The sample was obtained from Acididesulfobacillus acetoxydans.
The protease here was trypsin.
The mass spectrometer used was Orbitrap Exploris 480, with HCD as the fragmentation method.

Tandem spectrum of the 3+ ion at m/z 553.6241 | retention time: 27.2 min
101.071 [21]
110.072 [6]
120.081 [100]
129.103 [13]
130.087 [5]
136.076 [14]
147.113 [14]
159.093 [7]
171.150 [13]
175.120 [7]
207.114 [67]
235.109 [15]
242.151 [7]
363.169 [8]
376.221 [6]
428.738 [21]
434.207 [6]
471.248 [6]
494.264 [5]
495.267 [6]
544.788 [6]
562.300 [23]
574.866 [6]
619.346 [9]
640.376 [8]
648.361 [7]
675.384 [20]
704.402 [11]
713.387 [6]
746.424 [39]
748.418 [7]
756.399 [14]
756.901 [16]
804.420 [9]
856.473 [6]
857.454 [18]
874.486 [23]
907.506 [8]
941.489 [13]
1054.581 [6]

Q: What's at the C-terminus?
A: Lysine (K)

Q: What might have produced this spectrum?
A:
1) FSEIQLHANPDFLK 0.99

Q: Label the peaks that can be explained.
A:
y1 +K: 147.113
y5: 619.346
y7 +AN: 804.420
y8 +H: 941.489
y8++: 471.248
y9 +L: 1054.581
y11++ +IQ: 648.361
y13++ +SE: 756.399
b2 +FS: 235.109
y1-H2O: 129.103
y1-NH3: 130.087
a2: 207.114
internal IQ: 242.151
imm Q: 101.071
imm H: 110.072
imm F: 120.081
y13++ iso1: 756.901

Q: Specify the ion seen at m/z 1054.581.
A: m/z 1054.581 is due to y9, that is, the last 9 residues (LHANPDFLK), charge 1+.

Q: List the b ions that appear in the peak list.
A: b2.